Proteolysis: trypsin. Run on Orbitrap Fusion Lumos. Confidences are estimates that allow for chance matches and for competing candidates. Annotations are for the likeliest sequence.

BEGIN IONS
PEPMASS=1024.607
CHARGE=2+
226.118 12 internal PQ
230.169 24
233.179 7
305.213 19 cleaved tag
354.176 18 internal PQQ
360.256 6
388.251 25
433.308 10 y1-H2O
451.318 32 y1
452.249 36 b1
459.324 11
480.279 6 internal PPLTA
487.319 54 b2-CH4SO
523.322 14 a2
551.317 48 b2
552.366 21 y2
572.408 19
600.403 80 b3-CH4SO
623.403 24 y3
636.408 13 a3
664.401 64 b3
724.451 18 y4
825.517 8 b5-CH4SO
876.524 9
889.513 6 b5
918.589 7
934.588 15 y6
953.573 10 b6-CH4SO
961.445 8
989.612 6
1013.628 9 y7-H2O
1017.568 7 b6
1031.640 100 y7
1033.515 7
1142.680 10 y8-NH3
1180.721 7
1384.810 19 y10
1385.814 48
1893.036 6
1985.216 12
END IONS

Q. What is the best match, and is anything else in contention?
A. (tmtpro)-M(ox)VIPQQPPLTATK(tmtpro)
Confidence: 99%

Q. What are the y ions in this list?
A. y1, y2, y3, y4, y6, y7 and y10.